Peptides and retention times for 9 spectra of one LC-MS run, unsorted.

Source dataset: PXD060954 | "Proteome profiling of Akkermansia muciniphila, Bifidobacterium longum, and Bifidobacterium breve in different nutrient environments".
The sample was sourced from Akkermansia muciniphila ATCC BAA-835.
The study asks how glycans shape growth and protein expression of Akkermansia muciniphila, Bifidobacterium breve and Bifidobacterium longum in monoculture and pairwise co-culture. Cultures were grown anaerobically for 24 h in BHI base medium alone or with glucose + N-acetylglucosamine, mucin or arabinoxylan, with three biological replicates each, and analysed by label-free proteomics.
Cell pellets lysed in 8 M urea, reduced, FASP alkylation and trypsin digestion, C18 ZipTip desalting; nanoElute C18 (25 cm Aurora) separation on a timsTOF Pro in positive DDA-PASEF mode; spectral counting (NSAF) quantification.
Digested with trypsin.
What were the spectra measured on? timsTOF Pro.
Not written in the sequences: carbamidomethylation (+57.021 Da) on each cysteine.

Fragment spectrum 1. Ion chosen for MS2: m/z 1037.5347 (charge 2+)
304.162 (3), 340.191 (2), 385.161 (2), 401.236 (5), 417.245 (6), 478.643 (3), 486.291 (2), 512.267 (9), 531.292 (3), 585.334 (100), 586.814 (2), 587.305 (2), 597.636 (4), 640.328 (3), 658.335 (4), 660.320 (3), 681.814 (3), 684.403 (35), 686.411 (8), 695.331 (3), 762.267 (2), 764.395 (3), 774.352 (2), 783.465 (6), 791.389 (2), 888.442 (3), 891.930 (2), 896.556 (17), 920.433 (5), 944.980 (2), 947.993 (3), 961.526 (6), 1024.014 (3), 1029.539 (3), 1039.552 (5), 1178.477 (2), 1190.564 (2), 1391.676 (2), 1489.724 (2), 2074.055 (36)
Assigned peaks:
585.334 → y5
2074.055 → prec
684.403 → y6
896.556 → y8
512.267 → b5-18
417.245 → y3
783.465 → y7
920.433 → b8
401.236 → b4
658.335 → b6
764.395 → y13-17(2+)
304.162 → y2
640.328 → b6-18
1489.724 → b13
Suggested sequence: SVITEQDFEEIVVPALER
ID confidence: 0.99
Eluted at 24.7 min

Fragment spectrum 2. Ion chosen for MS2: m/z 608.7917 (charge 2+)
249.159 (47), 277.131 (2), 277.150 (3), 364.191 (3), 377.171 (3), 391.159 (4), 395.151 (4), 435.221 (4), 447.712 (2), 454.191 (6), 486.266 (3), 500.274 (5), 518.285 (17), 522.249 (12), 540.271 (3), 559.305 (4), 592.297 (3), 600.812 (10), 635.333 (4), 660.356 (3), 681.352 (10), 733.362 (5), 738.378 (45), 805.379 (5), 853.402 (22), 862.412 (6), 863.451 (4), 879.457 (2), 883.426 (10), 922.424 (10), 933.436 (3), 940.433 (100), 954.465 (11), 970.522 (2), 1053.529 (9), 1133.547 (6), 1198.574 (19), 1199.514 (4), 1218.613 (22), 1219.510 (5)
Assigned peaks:
940.433 → y8
249.159 → a2
738.378 → y6
853.402 → y7
518.285 → y4
681.352 → y5
922.424 → y8-18
1053.529 → y9
500.274 → y4-18
435.221 → GYTL internal
364.191 → b3
277.150 → b2
Suggested sequence: YISDGYTLER
ID confidence: 0.99
Eluted at 13.3 min

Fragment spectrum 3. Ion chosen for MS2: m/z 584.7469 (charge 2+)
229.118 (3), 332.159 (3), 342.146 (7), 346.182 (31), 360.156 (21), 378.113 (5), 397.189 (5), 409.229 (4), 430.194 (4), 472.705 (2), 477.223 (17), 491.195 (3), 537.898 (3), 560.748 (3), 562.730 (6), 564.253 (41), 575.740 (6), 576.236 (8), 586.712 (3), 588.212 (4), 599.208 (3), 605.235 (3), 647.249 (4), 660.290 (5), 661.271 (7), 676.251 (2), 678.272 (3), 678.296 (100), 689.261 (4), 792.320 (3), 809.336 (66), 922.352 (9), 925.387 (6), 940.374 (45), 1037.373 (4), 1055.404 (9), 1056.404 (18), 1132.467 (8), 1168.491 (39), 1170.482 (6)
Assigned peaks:
678.296 → y6
809.336 → y7
940.374 → y8
564.253 → y5
1168.491 → prec
346.182 → y3
360.156 → b3
477.223 → y4
1055.404 → y9
922.352 → y8-18
576.236 → prec-17(2+)
661.271 → y6-17
342.146 → b3-18
575.740 → prec-18(2+)
378.113 → DMM internal
660.290 → y6-18
588.212 → b5-17
229.118 → b2
792.320 → y7-17
491.195 → b4
605.235 → b5
332.159 → a3
Suggested sequence: LDMMNSMGNR
ID confidence: 0.99
Eluted at 13.6 min

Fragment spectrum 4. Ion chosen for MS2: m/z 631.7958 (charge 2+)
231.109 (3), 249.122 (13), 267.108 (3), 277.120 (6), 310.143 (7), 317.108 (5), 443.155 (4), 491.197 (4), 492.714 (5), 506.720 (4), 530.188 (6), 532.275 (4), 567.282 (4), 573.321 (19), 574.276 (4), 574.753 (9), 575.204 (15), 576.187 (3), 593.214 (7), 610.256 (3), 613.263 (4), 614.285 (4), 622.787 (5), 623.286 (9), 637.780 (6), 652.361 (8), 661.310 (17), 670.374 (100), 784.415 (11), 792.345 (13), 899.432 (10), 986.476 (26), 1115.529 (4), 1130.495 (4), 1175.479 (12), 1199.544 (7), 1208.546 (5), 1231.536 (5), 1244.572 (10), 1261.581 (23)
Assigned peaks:
670.374 → y6
986.476 → y9
573.321 → y5
575.204 → b5-18
249.122 → a2
784.415 → y7
899.432 → y8
623.286 → prec-17(2+)
652.361 → y6-18
593.214 → b5
277.120 → b2
622.787 → prec-18(2+)
317.108 → SDN internal
1115.529 → y10-18
567.282 → y10(2+)
576.187 → b5-17
Suggested sequence: EFSDNPPDTLK
ID confidence: 0.99
Eluted at 12.5 min

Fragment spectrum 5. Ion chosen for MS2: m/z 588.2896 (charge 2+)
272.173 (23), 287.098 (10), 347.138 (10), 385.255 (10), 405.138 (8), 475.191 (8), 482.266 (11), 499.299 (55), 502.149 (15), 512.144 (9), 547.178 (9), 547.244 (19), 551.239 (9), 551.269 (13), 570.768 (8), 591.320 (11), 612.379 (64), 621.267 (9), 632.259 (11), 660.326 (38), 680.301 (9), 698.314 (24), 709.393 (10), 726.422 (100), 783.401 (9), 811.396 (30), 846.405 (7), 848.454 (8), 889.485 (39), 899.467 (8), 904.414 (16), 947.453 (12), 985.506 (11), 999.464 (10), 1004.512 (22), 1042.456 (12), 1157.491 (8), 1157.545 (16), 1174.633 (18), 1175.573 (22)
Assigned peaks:
726.422 → y6
612.379 → y5
499.299 → y4
889.485 → y7
272.173 → y2
1175.573 → prec
1004.512 → y8
904.414 → b8
551.269 → y9-17(2+)
482.266 → y4-17
287.098 → b3
385.255 → y3
709.393 → y6-17
547.178 → b5-17
Suggested sequence: GNDYNLNIPR
ID confidence: 0.99
Eluted at 14.6 min

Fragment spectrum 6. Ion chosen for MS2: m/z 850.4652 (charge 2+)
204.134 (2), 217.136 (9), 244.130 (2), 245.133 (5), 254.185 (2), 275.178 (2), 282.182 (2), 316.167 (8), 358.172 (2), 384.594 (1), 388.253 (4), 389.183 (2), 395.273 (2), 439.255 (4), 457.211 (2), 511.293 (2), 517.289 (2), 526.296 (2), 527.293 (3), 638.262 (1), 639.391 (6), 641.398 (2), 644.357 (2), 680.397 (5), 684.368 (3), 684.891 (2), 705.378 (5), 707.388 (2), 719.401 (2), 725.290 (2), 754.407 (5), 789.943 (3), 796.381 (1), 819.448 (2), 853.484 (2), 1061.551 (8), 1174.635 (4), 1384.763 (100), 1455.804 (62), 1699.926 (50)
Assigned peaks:
1384.763 → y13
1455.804 → y14
1699.926 → prec
217.136 → a2
1061.551 → y10
316.167 → b3
639.391 → b6
705.378 → y7
754.407 → b7
680.397 → PIIDQL internal
245.133 → b2
439.255 → PIID internal
388.253 → y4
1174.635 → y11
684.368 → y13-17(2+)
644.357 → y12(2+)
517.289 → y5
282.182 → IAP internal
719.401 → y14-18(2+)
204.134 → y2
526.296 → b5
Suggested sequence: MIAPIIDQLSTELAGK
ID confidence: 0.99
Eluted at 26.3 min

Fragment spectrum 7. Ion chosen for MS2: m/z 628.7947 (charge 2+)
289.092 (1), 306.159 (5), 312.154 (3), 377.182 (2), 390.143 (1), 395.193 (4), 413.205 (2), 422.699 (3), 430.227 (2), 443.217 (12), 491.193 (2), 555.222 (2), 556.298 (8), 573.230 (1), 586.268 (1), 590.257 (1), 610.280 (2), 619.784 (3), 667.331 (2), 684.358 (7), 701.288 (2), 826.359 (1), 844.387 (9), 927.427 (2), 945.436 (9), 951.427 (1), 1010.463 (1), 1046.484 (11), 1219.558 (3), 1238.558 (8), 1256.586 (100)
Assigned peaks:
1256.586 → prec
443.217 → y3
1046.484 → y8
945.436 → y7
844.387 → y6
556.298 → y4
684.358 → y5
306.159 → y2
395.193 → b4-18
619.784 → prec-18(2+)
312.154 → b3
422.699 → y6(2+)
555.222 → b5-18
667.331 → y5-17
413.205 → b4
927.427 → y7-18
701.288 → b6
491.193 → TTCQ internal
573.230 → b5
951.427 → b8
390.143 → TCQ internal
Suggested sequence: (pyro)-QVTTCQLHMR
ID confidence: 0.99
Eluted at 9.9 min

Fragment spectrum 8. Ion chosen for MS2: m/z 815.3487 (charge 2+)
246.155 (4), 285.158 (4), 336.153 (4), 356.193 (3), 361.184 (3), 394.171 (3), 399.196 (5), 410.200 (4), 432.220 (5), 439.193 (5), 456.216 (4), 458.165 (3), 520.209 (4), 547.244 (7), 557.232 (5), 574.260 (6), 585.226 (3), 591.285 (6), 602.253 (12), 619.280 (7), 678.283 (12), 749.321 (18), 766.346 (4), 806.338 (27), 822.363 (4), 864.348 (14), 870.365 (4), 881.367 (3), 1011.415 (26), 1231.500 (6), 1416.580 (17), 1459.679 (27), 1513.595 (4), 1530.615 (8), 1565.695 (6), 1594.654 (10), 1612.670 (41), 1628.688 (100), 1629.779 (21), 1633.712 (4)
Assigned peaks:
806.338 → prec-18(2+)
1011.415 → y9
749.321 → y7
1416.580 → y13
864.348 → y8
602.253 → b6-17
678.283 → y6
1530.615 → y14
547.244 → y5
619.280 → b6
1231.500 → y11
591.285 → a6
432.220 → y4
399.196 → b4
439.193 → b5-17
1513.595 → y14-17
766.346 → b7
285.158 → b3
456.216 → b5
246.155 → y2
881.367 → b8
361.184 → y3
Suggested sequence: VNANGYFDAMDADAR
ID confidence: 0.99
Eluted at 16.3 min

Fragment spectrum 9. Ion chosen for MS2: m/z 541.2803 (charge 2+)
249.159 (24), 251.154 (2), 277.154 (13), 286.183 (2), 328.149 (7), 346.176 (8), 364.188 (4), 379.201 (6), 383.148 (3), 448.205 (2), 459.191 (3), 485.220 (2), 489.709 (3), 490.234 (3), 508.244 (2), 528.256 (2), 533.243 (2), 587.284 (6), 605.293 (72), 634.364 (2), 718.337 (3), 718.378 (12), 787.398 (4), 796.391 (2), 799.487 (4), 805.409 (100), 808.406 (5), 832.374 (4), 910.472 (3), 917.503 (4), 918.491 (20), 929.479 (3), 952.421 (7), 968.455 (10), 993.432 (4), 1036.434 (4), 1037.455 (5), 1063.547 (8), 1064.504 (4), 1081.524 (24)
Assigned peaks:
805.409 → y7
605.293 → y5
249.159 → a2
918.491 → y8
277.154 → b2
718.378 → y6
346.176 → b3-18
328.149 → PET internal
379.201 → y3
587.284 → y5-18
787.398 → y7-18
364.188 → b3
459.191 → PETM internal
490.234 → y4-18
508.244 → y4
Suggested sequence: YLSLPETMK
ID confidence: 0.99
Eluted at 16.9 min